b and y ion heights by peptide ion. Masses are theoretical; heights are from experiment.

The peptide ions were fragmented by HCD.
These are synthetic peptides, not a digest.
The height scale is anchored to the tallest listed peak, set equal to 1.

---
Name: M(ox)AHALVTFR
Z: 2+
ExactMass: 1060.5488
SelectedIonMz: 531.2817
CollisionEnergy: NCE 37
mzs: [175.119, 322.187, 356.139, 422.245, 423.235, 427.176, 457.764, 522.303, 540.260, 635.388, 639.328, 706.425, 843.484, 914.521]
intensities: [0.180, 0.080, 0.130, 0.520, 0.130, 0.050, 0.070, 0.240, 0.030, 0.620, 0.020, 1.000, 0.280, 0.060]
label: ["y1", "y2", "b3", "y7++", "y3", "b4", "y8++", "y4", "b5", "y5", "b6", "y6", "y7", "y8"]

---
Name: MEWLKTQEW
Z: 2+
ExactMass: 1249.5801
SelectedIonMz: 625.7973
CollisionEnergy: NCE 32
mzs: [205.097, 261.090, 334.140, 447.170, 462.198, 560.254, 563.246, 688.349, 691.341, 789.396, 804.425, 917.455, 990.504, 1046.498, 1119.547]
intensities: [0.880, 1.000, 0.110, 0.540, 0.050, 0.160, 0.090, 0.040, 0.990, 0.100, 0.670, 0.080, 0.730, 0.160, 0.140]
label: ["y1", "b2", "y2", "b3", "y3", "b4", "y4", "b5", "y5", "b6", "y6", "b7", "y7", "b8", "y8"]

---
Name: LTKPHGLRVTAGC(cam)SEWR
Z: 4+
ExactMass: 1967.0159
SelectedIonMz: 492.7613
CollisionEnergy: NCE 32
mzs: [175.119, 215.139, 289.140, 361.198, 369.155, 392.240, 411.247, 490.241, 493.601, 510.253, 542.604, 552.338, 577.273, 585.302, 587.856, 616.367, 618.985, 667.835, 696.346, 737.304, 739.898, 764.875, 794.325, 813.402]
intensities: [0.200, 0.090, 0.020, 0.500, 0.040, 0.040, 0.050, 0.190, 0.160, 0.200, 0.440, 0.020, 0.420, 0.250, 0.050, 0.280, 0.230, 0.030, 0.420, 0.060, 0.020, 0.200, 0.050, 1.000]
label: ["y1", "b2", "y4++", "y2", "y5++", "b11+++", "b12+++", "y3", "b14+++", "y13+++", "y14+++", "b10++", "y4", "y15+++", "b11++", "b12++", "y16+++", "y11++", "y12++", "y5", "b14++", "y13++", "y6", "y14++"]

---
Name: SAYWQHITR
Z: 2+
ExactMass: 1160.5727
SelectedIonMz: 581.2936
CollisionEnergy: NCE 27
mzs: [159.076, 175.119, 276.167, 322.140, 389.251, 420.727, 502.259, 508.219, 526.310, 537.778, 636.278, 654.368, 773.337, 840.448, 886.421, 987.468, 1003.511]
intensities: [0.120, 0.090, 0.180, 0.210, 0.170, 0.310, 1.000, 0.110, 0.570, 0.170, 0.030, 0.630, 0.080, 0.640, 0.070, 0.040, 0.270]
label: ["b2", "y1", "y2", "b3", "y3", "y6++", "y7++", "b4", "y4", "y8++", "b5", "y5", "b6", "y6", "b7", "b8", "y7"]

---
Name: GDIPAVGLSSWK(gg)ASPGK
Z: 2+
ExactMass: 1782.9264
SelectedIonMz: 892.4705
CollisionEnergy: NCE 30
mzs: [147.113, 173.056, 204.134, 286.140, 301.187, 383.193, 388.219, 454.230, 459.256, 531.272, 553.298, 610.320, 616.325, 665.859, 701.394, 723.404, 749.904, 806.446, 810.436, 887.473, 974.505, 1061.537, 1083.547, 1174.621, 1231.643, 1330.711, 1396.722, 1401.749, 1483.754, 1498.801]
intensities: [0.020, 0.010, 0.020, 0.060, 0.310, 0.060, 0.160, 0.090, 0.110, 0.020, 0.080, 0.060, 0.030, 0.100, 0.110, 0.030, 1.000, 0.070, 0.020, 0.070, 0.140, 0.330, 0.020, 0.110, 0.580, 0.150, 0.020, 0.070, 0.020, 0.140]
label: ["y1", "b2", "y2", "b3", "y3", "b4", "y4", "b5", "y5", "y9++", "b6", "b7", "y11++", "y12++", "y6", "b8", "y14++", "y15++", "b9", "y7", "y8", "y9", "b11", "y10", "y11", "y12", "b13", "y13", "b14", "y14"]

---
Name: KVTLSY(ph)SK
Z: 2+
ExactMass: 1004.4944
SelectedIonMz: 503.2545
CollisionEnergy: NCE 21
mzs: [147.113, 228.171, 234.145, 329.218, 442.302, 477.174, 529.334, 564.207, 677.291, 772.364, 778.338, 859.396, 877.407]
intensities: [0.140, 0.200, 0.050, 0.070, 0.080, 0.050, 0.020, 0.190, 0.150, 0.060, 1.000, 0.080, 0.550]
label: ["y1", "b2", "y2", "b3", "b4", "y3", "b5", "y4", "y5", "b6", "y6", "b7", "y7"]

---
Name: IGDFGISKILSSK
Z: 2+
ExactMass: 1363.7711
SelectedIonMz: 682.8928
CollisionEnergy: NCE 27
mzs: [147.113, 171.113, 234.145, 286.140, 321.177, 433.208, 434.261, 466.792, 490.230, 540.327, 547.345, 597.840, 603.314, 626.351, 675.440, 690.346, 762.472, 818.441, 875.556, 931.525, 932.578, 1044.609, 1079.646, 1131.641, 1194.673, 1218.673, 1251.694]
intensities: [0.150, 0.100, 0.220, 0.390, 0.290, 0.080, 0.190, 0.060, 0.230, 1.000, 0.110, 0.530, 0.170, 0.860, 0.140, 0.030, 0.630, 0.060, 0.170, 0.150, 0.650, 0.170, 0.140, 0.080, 0.070, 0.060, 0.090]
label: ["y1", "b2", "y2", "b3", "y3", "b4", "y4", "y9++", "b5", "y10++", "y5", "y11++", "b6", "y12++", "y6", "b7", "y7", "b8", "y8", "b9", "y9", "b10", "y10", "b11", "y11", "b12", "y12"]

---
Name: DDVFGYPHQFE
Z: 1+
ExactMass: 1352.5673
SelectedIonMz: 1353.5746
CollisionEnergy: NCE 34
mzs: [148.060, 231.061, 295.129, 330.130, 423.187, 477.198, 534.219, 560.246, 657.299, 697.283, 794.336, 820.362, 877.384, 931.394, 1024.452, 1059.453, 1123.521, 1206.521]
intensities: [0.090, 0.030, 0.010, 0.130, 0.170, 0.030, 0.180, 0.340, 1.000, 0.080, 0.020, 0.050, 0.080, 0.130, 0.030, 0.130, 0.030, 0.040]
label: ["y1", "b2", "y2", "b3", "y3", "b4", "b5", "y4", "y5", "b6", "b7", "y6", "y7", "b8", "y8", "b9", "y9", "b10"]

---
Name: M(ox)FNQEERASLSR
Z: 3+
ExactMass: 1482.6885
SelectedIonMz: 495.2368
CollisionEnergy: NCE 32
mzs: [175.119, 262.151, 295.111, 345.206, 375.235, 409.154, 409.728, 474.249, 533.304, 538.278, 595.300, 668.834]
intensities: [0.080, 0.050, 0.060, 0.130, 0.050, 0.020, 0.390, 0.740, 0.080, 0.360, 1.000, 0.470]
label: ["y1", "y2", "b2", "y6++", "y3", "b3", "y7++", "y8++", "y5", "y9++", "y10++", "y11++"]

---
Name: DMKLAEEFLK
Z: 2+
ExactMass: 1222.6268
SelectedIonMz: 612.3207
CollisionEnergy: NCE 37
mzs: [147.113, 247.075, 260.197, 375.170, 407.265, 488.254, 489.287, 536.308, 554.807, 559.291, 665.350, 688.333, 736.388, 817.376, 849.472, 964.444, 977.567]
intensities: [0.560, 0.080, 0.380, 0.070, 0.340, 0.280, 0.200, 0.260, 0.050, 0.070, 0.220, 0.060, 0.870, 0.110, 1.000, 0.050, 0.280]
label: ["y1", "b2", "y2", "b3", "y3", "b4", "y8++", "y4", "y9++", "b5", "y5", "b6", "y6", "b7", "y7", "b8", "y8"]

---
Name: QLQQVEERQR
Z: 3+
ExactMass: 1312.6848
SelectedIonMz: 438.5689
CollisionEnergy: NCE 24
mzs: [175.119, 230.143, 242.150, 294.664, 359.186, 370.208, 408.720, 472.749, 536.778, 570.294, 593.320]
intensities: [0.010, 0.030, 0.080, 0.170, 0.340, 0.040, 0.500, 0.920, 1.000, 0.010, 0.170]
label: ["y1", "y3++", "b2", "y4++", "y5++", "b3", "y6++", "y7++", "y8++", "b9++", "y9++"]

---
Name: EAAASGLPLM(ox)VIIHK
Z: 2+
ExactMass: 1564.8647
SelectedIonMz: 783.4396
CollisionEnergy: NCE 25
mzs: [147.113, 201.087, 272.124, 284.172, 343.161, 397.256, 430.193, 483.794, 487.215, 510.340, 540.336, 568.847, 600.299, 609.408, 612.363, 647.881, 683.400, 710.387, 718.918, 756.444, 869.528, 966.581, 1056.539, 1079.665, 1136.686, 1169.623, 1223.718, 1282.708, 1294.755, 1365.792, 1419.766]
intensities: [0.050, 0.080, 0.200, 0.140, 0.130, 0.110, 0.090, 0.080, 0.130, 0.070, 0.020, 0.030, 0.380, 0.030, 0.110, 0.150, 0.180, 0.020, 0.030, 0.030, 0.020, 1.000, 0.020, 0.060, 0.190, 0.020, 0.210, 0.020, 0.050, 0.020, 0.010]
label: ["y1", "b2", "b3", "y2", "b4", "y3", "b5", "y8++", "b6", "y4", "y9++", "y10++", "b7", "y5", "y11++", "y12++", "y13++", "b14++", "y14++", "y6", "y7", "y8", "b11", "y9", "y10", "b12", "y11", "b13", "y12", "y13", "b14"]

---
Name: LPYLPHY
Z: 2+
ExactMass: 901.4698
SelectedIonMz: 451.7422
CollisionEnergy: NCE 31
mzs: [182.081, 211.144, 319.140, 374.207, 395.200, 416.193, 487.292, 529.277, 692.340, 789.393]
intensities: [0.050, 0.080, 0.370, 0.090, 0.800, 1.000, 0.020, 0.220, 0.300, 0.160]
label: ["y1", "b2", "y2", "b3", "y6++", "y3", "b4", "y4", "y5", "y6"]